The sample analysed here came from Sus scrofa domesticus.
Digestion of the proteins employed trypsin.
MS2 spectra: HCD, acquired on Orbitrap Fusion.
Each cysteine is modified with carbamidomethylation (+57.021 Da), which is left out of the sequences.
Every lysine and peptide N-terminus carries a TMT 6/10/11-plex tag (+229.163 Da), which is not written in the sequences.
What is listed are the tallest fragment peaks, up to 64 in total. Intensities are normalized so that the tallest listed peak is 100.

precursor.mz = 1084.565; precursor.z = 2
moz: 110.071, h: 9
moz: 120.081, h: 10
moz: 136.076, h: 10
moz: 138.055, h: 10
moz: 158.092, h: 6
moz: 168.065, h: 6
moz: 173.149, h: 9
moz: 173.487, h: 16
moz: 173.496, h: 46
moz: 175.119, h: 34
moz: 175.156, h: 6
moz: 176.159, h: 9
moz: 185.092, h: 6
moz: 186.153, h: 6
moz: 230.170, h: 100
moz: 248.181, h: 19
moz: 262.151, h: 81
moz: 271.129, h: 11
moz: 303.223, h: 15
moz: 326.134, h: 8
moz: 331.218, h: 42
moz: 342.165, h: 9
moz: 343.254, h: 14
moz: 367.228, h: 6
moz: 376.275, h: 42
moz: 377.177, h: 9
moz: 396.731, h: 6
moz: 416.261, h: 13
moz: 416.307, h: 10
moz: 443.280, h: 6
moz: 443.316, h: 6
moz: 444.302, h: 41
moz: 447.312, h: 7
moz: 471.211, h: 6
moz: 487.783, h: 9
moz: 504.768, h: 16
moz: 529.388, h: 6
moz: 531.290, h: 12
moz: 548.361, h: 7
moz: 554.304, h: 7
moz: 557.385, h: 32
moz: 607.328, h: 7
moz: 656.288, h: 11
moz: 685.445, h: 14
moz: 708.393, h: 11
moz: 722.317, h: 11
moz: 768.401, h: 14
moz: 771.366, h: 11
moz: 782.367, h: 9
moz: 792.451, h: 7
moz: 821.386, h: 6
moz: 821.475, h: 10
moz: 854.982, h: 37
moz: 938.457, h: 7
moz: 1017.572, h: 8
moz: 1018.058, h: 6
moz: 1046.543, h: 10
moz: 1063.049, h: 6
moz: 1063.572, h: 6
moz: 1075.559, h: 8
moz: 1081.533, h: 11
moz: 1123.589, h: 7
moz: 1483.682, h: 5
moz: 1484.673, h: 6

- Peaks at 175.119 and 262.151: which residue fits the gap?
  The peaks are 87.032 apart, matching serine (S) with residue mass 87.032.

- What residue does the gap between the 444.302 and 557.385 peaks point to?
  The residue mass of leucine or isoleucine (L/I) is 113.084, which matches the gap of 113.083.

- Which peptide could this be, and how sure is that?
  TLLQGSGCLAGVYLEDSR 0.99

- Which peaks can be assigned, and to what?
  [(175.12, "y1"), (262.15, "y2"), (377.18, "y3"), (782.37, "y6"), (938.46, "y8"), (1483.68, "y14"), (331.22, "b1"), (444.30, "b2"), (557.39, "b3"), (685.45, "b4"), (1046.54, "b8"), (158.09, "y1-NH3"), (303.22, "a1"), (416.31, "a2"), (529.39, "a3"), (1075.56, "precursor-H2O++"), (136.08, "Y immonium"), (230.17, "cleaved tag"), (1484.67, "y14 13C")]